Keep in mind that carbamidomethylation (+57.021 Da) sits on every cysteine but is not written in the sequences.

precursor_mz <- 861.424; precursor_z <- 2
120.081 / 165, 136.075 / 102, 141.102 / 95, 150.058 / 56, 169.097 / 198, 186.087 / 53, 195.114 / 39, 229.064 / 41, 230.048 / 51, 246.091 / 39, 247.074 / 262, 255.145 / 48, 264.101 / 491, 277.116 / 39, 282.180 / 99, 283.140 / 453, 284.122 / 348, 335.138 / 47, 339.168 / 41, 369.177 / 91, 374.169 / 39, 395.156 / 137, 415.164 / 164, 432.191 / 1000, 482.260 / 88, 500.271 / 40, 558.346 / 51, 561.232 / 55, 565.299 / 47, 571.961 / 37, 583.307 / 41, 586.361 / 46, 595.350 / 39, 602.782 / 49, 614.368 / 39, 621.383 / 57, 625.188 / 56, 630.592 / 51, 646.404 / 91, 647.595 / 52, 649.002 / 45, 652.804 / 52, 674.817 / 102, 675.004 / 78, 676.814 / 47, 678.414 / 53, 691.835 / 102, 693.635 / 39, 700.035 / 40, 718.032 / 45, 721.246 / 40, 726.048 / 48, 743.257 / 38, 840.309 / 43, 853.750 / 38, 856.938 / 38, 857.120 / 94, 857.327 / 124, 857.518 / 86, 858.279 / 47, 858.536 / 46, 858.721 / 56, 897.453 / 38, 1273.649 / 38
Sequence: LSVAELTNSVFEPANM
Estimated confidence: 0.90
Lower-ranked matches: none
Molecular formula: C75H120N18O26S; Theoretical neutral mass: 1720.8342 Da; Matched intensity: 54%; Cleavages seen: 6 of 15; Protein match: Tubulin alpha chain (GL50803_00103676, A8BPC0); Residues: 286-301; Termini: one end was not made by the enzyme; Residues the ladder does not order: L1-E5, L6-F11
Ion assignments:
120.08 → F immonium
141.10 → PA-CO internal
150.06 → y1
169.10 → PA internal
186.09 → AN internal
246.09 → y2-H2O
247.07 → y2-NH3
264.10 → y2
277.12 → FE internal
282.18 → b3-H2O
283.14 → PAN internal
335.14 → y3
374.17 → FEP internal
415.16 → y4-NH3
432.19 → y4
482.26 → b5-H2O
500.27 → b5
561.23 → y5
595.35 → b6-H2O

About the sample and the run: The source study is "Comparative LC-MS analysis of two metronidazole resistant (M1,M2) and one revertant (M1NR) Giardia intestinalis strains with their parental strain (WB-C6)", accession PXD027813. Species: Giardia lamblia ATCC 50803. The digesting enzyme was trypsin. Instrument used: Q Exactive Plus. Fragmentation used: HCD.